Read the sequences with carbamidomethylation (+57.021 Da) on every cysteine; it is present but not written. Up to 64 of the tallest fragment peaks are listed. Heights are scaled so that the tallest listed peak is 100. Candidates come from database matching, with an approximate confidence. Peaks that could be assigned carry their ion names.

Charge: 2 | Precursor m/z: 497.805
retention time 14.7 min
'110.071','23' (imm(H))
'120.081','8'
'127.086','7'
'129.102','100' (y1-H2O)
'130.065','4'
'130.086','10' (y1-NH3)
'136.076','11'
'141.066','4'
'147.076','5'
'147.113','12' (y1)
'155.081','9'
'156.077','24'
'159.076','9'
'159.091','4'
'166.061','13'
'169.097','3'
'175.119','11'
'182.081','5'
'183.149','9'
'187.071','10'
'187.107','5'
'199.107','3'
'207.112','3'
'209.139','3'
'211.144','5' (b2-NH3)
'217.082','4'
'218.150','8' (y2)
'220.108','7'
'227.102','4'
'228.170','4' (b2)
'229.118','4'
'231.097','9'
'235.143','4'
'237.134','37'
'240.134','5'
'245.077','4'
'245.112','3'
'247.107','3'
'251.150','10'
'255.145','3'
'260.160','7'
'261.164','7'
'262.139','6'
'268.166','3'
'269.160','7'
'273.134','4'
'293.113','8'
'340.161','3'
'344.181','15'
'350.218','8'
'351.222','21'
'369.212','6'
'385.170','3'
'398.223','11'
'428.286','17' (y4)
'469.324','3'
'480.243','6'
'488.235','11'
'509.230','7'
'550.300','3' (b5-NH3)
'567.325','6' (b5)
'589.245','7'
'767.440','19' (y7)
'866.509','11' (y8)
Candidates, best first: {"KVTTHPLAK": 0.99}
Molecular formula: C45H79N13O12
Explained intensity: 36%
Source protein: Parkinson disease protein 7 homolog (PARK7, Q5E946)
Taxon: Bos taurus
Order not shown by the fragments: T3-H5, P6-L7

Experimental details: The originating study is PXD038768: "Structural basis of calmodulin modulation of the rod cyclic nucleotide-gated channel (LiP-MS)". Sample from Bos taurus. Rod outer segments in LiP buffer, calmodulin titration, 5 min proteinase K or water, boiled, deoxycholate, TCEP/iodoacetamide, trypsin/Lys-C, C18 cleanup; Easy-nLC 1200 C18 120 min gradient, Orbitrap Exploris 480, 41-window DIA; pooled DDA for library. Conditions of this sample: material: rod outer segment membranes. Enzymatic digestion was performed using trypsin. MS2 spectra: HCD, acquired on Orbitrap Exploris 480.